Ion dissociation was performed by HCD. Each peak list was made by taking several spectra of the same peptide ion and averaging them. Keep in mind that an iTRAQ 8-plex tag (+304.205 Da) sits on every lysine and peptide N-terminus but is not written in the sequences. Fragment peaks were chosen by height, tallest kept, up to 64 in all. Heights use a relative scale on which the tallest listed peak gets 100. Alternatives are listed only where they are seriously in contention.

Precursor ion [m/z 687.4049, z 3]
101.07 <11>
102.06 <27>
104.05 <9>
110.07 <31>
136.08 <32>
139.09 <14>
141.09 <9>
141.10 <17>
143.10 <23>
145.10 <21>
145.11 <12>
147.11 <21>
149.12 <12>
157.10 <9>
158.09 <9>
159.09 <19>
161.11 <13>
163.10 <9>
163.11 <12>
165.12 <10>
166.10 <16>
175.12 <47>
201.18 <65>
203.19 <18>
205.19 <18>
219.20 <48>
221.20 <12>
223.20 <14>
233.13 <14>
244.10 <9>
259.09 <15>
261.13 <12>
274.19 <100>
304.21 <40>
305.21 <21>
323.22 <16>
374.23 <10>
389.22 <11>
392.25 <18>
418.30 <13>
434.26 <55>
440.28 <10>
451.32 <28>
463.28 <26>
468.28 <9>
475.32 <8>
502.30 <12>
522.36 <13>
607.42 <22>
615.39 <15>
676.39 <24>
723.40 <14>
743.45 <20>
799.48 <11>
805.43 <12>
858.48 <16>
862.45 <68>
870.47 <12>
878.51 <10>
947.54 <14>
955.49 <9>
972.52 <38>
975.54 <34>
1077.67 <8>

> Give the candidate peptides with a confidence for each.
1. SAPYFLEILDKR (confidence 99%)

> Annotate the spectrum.
102.06 -> imm. E; 136.08 -> imm. Y; 158.09 -> y1-NH3; 175.12 -> y1; 304.21 -> y2^2; 305.21 -> intact tag; 392.25 -> b1; 463.28 -> b2; 607.42 -> y2; 723.40 -> b4; 799.48 -> y10^2; 870.47 -> b5; 1077.67 -> y6